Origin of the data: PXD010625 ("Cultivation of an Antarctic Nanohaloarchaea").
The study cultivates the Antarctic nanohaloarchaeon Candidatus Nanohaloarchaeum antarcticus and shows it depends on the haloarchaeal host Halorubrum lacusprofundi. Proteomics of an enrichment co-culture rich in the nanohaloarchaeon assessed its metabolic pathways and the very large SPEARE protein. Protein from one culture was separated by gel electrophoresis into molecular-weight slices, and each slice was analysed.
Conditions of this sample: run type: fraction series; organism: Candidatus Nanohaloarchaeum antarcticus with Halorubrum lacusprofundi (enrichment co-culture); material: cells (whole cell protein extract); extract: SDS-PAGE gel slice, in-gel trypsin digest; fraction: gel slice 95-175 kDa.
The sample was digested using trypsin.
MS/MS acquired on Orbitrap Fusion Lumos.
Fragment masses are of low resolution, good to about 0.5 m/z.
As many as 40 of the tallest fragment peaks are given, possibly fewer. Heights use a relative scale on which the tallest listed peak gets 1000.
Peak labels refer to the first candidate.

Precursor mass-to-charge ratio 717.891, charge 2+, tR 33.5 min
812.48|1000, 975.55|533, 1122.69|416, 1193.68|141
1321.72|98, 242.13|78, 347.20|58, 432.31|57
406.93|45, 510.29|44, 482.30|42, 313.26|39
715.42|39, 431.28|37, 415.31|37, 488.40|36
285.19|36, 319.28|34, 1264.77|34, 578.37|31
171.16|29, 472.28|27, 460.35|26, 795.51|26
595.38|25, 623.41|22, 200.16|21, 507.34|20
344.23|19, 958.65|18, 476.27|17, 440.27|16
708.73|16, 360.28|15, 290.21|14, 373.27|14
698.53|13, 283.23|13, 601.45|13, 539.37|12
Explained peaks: 373.27: y3, 472.28: y4, 715.42: y6, 812.48: y7, 406.93: y7²⁺, 975.55: y8, 488.40: y8²⁺, 1122.69: y9, 1193.68: y10, 1264.77: y11, 1321.72: y12, 171.16: b2, 242.13: b3, 313.26: b4, 460.35: b5, 623.41: b6, 795.51: y7-NH3, 285.19: a4, 432.31: a5, 595.38: a6
Assignment: IGAAFYPDQVVVR (confidence 99%)
PTMs: none | Chemical formula: C67H103N17O18 | Theoretical neutral mass: 1433.7667 Da | Matched intensity: 85% | Bonds covered: 9 of 12 | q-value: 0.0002